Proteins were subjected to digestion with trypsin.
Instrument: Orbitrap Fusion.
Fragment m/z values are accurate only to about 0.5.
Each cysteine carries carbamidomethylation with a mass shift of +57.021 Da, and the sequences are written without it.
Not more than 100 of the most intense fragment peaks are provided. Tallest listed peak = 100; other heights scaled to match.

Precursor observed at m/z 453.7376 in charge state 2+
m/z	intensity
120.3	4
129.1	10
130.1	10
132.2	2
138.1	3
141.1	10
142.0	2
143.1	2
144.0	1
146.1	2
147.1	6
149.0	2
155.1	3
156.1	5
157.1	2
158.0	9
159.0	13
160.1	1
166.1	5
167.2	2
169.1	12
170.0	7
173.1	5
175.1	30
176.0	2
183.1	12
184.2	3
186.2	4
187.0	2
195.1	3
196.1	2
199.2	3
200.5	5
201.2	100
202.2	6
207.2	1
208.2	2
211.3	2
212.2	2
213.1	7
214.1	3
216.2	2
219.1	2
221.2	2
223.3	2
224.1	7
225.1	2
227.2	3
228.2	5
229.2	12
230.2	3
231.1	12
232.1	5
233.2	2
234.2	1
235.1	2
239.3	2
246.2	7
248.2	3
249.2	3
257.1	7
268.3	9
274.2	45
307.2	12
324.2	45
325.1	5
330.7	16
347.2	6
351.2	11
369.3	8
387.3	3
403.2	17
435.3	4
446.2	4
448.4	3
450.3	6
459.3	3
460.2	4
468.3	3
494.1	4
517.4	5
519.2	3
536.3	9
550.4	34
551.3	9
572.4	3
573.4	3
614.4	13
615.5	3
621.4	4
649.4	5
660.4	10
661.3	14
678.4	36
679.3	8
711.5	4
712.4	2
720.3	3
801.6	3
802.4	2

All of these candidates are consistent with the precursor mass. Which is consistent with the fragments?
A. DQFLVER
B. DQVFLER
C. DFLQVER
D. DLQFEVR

D.

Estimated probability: 99%
Peak identities:
175.1  y1
274.2  y2
403.2  y3
550.4  y4
678.4  y5
229.2  b2
158.0  y1-NH3
660.4  y5-H2O
661.3  y5-NH3
330.7  y5-H2O(2+)
201.2  a2
551.3  y4 isotope
679.3  y5 isotope